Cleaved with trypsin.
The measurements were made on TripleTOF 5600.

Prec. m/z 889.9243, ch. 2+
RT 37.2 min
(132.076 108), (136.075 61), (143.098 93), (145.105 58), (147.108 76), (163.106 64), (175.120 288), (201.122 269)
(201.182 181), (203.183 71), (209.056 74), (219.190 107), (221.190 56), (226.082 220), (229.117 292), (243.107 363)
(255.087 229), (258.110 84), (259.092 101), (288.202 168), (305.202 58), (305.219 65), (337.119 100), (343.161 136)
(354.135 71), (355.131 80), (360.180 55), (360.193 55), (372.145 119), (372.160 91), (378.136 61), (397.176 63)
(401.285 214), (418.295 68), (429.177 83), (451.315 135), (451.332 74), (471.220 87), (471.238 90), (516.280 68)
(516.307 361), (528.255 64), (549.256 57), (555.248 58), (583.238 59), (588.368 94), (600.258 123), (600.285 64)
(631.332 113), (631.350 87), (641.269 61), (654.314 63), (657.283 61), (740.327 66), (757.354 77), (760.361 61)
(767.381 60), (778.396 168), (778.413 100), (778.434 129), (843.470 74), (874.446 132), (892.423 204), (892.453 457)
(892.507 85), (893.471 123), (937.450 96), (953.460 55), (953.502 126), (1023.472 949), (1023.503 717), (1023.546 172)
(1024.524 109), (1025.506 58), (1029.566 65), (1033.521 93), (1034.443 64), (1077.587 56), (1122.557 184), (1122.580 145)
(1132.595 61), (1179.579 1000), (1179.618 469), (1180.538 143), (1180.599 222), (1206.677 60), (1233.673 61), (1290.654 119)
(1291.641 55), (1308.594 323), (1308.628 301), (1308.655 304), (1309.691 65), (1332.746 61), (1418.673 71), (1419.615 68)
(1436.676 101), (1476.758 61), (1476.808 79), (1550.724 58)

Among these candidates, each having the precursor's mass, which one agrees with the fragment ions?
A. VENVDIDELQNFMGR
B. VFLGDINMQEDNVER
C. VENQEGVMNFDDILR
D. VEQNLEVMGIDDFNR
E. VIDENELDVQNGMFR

VENQEGVMNFDDILR, choice C. Matches (b and y ions) = 6 for A, 2 for B, 18 for C, 5 for D and 1 for E.

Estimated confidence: 99%
Peak labels:
175.120: y(1)
288.202: y(2)
401.285: y(3)
516.307: y(4)
631.350: y(5)
778.413: y(6)
892.453: y(7)
1023.503: y(8)
1122.557: y(9)
1179.579: y(10)
1308.628: y(11)
1436.676: y(12)
1550.724: y(13)
229.117: b(2)
343.161: b(3)
471.220: b(4)
600.258: b(5)
657.283: b(6)
874.446: y(7)-H2O
1418.673: y(12)-H2O
583.238: b(5)-NH3
201.122: a(2)